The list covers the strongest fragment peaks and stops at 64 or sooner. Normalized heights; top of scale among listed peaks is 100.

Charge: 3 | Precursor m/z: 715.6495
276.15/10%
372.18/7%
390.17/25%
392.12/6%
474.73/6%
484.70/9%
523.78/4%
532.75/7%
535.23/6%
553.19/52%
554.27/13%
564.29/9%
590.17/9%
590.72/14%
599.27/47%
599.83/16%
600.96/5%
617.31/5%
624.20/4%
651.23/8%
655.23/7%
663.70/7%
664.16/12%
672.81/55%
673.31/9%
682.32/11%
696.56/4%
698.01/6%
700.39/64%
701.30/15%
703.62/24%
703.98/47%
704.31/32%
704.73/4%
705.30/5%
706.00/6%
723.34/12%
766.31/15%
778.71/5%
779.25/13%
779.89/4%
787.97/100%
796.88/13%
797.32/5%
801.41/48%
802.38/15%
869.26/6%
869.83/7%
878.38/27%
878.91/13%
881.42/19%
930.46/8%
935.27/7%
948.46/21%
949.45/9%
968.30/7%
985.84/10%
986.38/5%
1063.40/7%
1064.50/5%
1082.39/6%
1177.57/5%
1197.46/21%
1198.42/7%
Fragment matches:
276.15,y2 +TR
390.17,y3 +N
553.19,y4 +Y
700.39,y5 +F
801.41,y6 +T
948.46,y7 +F
474.73,y7++
1063.40,y8 +D
1177.57,y9 +N
564.29,b3 +[+304.2071]-SGD
651.23,b4 +S
766.31,b5 +D
881.42,b6 +D
968.30,b7 +S
484.70,b7++
1082.39,b8 +N
1197.46,b9 +D
599.27,b9++
672.81,b10++ +F
723.34,b11++ +T
796.88,b12++ +F
878.38,b13++ +Y
985.84,b15++ +NT
372.18,y3-H2O
535.23,y4-H2O
682.32,y5-H2O
930.46,y7-H2O
590.17,b9-H2O++
787.97,b12-H2O++
554.27,y4 isotope
701.30,y5 isotope
802.38,y6 isotope
949.45,y7 isotope
1198.42,b9 isotope
Top hit: [+304.2071]-SGDSDDSNDFTFYNTR
Conf.: 99%
Mods: a TMTpro tag on the N-terminus | Elemental formula: C84[13C]7H130N22[15N]2O36 | Calculated mass: 2143.9255 Da | Precursor mass error: +0.5 ppm | Matched intensity: 70% | Bond coverage: 13 of 15 | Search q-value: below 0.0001 | Protein: Lipoprotein (KY5_3823, A0A291QAW0) | Location: 184-199 | Organism: Streptomyces formicae | Precursor neutral mass: 2143.927 Da | Residues whose order the peaks leave open: S1-D3

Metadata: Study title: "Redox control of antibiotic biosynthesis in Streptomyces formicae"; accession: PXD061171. Sample origin: Streptomyces formicae. Conditions of this sample: material: whole-cell biomass; medium: SFM agar; time: 5 days growth. Protease: trypsin. Fragmentation was carried out by CID, with Orbitrap Eclipse as the instrument. Fragments were measured at unit resolution, so match them within 0.5 m/z.